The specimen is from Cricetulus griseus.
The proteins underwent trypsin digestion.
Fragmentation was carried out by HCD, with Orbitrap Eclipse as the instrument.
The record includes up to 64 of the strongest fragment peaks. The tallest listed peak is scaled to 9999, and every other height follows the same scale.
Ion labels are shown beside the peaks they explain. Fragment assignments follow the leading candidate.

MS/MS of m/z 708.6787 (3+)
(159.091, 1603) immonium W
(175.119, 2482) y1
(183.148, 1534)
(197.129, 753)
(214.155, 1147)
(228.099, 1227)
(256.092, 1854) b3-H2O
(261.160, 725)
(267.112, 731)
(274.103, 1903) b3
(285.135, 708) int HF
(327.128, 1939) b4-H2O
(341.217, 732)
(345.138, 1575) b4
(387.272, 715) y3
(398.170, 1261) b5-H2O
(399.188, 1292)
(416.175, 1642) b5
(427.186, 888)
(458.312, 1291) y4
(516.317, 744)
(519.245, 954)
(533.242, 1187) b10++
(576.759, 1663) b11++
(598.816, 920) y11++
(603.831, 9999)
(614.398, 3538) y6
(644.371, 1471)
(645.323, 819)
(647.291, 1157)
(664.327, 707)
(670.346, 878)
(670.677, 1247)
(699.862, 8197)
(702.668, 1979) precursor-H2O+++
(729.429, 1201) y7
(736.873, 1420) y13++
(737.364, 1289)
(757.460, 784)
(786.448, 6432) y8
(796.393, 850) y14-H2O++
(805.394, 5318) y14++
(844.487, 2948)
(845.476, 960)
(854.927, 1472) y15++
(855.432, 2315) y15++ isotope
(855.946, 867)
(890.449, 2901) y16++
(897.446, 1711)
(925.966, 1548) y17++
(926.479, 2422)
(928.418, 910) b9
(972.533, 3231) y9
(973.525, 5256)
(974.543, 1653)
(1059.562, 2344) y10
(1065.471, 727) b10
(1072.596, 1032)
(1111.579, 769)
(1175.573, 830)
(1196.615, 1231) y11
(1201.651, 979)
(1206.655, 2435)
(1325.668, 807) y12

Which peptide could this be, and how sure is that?
DGTAAVHFEHSWGDGVAVLR [firm, 99%]

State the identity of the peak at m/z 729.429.
Ion: y7. m/z: 729.429. Corresponds to the last 7 residues (DGVAVLR), charge 1+.

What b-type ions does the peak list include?
b3, b4, b5, b9, b10 and b11.